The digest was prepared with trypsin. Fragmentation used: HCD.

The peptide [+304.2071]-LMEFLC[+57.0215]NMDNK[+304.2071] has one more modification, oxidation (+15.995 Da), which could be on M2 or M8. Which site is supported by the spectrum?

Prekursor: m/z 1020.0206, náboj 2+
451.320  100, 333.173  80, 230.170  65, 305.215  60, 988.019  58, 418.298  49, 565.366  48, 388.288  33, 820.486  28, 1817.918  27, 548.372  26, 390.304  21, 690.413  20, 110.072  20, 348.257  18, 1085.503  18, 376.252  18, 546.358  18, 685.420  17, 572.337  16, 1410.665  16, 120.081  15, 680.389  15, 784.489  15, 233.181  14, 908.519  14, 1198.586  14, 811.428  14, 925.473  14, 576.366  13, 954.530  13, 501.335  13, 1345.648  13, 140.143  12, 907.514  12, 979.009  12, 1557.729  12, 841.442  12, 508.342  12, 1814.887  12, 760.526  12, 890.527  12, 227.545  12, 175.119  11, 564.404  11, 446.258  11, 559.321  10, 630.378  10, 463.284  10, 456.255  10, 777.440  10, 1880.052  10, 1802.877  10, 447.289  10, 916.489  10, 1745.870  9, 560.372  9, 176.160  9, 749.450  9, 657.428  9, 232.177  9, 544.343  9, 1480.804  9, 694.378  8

A fit to y4 at 811.428, y6 at 1085.503 and y7 at 1198.586 is obtained with M2 and not with M8. M2 carries the modification: [+304.2071]-LM[+15.9949]EFLC[+57.0215]NMDNK[+304.2071].

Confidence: 0.99
Ions assigned:
mz,ion
120.081,imm(F)
305.215,cleaved tag
390.304,a1
418.298,b1
451.320,y1
501.335,b2-CH4SO
565.366,y2
630.378,b3-CH4SO
680.389,y3
694.378,b3
811.428,y4
841.442,b4
890.527,b5-CH4SO
925.473,y5
954.530,b5
988.019,p-CH4SO++
1085.503,y6
1198.586,y7
1345.648,y8
1410.665,b9-CH4SO
1557.729,y10-CH4SO